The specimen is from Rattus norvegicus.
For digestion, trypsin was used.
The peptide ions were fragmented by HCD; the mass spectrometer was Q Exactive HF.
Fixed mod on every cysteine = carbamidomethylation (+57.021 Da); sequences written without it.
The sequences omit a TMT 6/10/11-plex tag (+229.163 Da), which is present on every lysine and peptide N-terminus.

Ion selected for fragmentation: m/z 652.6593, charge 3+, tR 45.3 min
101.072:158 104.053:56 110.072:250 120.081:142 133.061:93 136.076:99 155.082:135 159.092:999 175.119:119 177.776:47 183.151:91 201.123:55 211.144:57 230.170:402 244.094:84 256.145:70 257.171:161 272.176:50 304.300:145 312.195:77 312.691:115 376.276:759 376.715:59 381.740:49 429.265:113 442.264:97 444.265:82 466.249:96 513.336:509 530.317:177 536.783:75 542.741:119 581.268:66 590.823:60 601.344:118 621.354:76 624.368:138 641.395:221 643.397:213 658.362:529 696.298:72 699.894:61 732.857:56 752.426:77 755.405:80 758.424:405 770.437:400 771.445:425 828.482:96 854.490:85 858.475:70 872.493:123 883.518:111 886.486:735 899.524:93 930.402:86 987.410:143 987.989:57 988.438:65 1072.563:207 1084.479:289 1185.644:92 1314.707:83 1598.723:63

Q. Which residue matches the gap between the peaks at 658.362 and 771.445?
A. The residue mass of leucine or isoleucine (L/I) is 113.084, which matches the gap of 113.083.

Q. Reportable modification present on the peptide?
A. The answer is no.

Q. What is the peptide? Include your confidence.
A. VDVDLTPGSFDDQYR [0.99]

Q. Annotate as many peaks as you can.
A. 101.07 = imm(Q); 120.08 = imm(F); 136.08 = imm(Y); 175.12 = y1; 230.17 = intact tag; 312.20 = int(LTP); 444.27 = b2; 466.25 = y3; 542.74 = y9++; 581.27 = y4; 658.36 = b4; 696.30 = y5; 771.45 = b5; 854.49 = b6-H2O; 872.49 = b6; 930.40 = y7; 987.41 = y8; 1084.48 = y9
Probable co-eluting peptide: AQTLDQWLEQHK [z=3] - 376.28 = y1; 429.27 = b2; 513.34 = y2; 530.32 = b3; 641.40 = y3; 643.40 = b4; 758.42 = b5; 770.44 = y4; 883.52 = y5; 886.49 = b6; 1072.56 = b7; 1185.64 = b8